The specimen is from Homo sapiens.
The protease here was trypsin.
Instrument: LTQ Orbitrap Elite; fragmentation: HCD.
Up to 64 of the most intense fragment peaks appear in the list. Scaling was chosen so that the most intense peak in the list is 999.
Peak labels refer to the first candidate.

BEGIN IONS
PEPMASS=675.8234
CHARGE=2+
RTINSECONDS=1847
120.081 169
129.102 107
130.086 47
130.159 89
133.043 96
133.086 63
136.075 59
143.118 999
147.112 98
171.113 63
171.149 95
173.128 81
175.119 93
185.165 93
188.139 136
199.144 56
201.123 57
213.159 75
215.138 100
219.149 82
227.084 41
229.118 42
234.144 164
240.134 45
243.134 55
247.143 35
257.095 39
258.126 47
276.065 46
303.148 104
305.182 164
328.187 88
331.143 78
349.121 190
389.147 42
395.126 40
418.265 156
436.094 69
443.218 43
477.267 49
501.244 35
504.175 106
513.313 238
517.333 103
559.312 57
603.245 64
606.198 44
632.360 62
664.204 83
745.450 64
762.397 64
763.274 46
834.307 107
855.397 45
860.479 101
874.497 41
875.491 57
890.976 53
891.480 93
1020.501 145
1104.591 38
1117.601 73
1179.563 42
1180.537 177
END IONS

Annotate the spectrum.
y_1 +K at 147.112, y_2 +S at 234.144, y_3 +A at 305.182, y_4 +L at 418.265, y_5 +V at 517.333, y_6 +D at 632.360, y_7 +L at 745.450, y_8 +D at 860.479, y_9 +C(+57.02) at 1020.501, y_10 +C(+57.02) at 1180.537, b_1 +(+57.02)-I at 171.113, b_2 +C(+57.02) at 331.143, b_4 +C(+57.02)D at 606.198, b_6 +LD at 834.307, y_1-H2O at 129.102, y_1-NH3 at 130.086, a_1 at 143.118, a_2 at 303.148, int. VL-CO at 185.165, int. DL-CO at 201.123, int. VL at 213.159, int. DL at 229.118, int. C(+57.02)D at 276.065, int. LDV at 328.187, int. C(+57.02)DL at 389.147, int. C(+57.02)C(+57.02)D at 436.094, int. C(+57.02)DLD at 504.175, imm(C(cam)) at 133.043

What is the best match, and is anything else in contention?
(+57.02)-IC(+57.02)C(+57.02)DLDVLASK [90%]

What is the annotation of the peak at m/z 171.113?
The peak at m/z 171.113 comes from b_1, that is, the first residue (I), charge 1+.

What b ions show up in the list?
b1, b2, b4 and b6.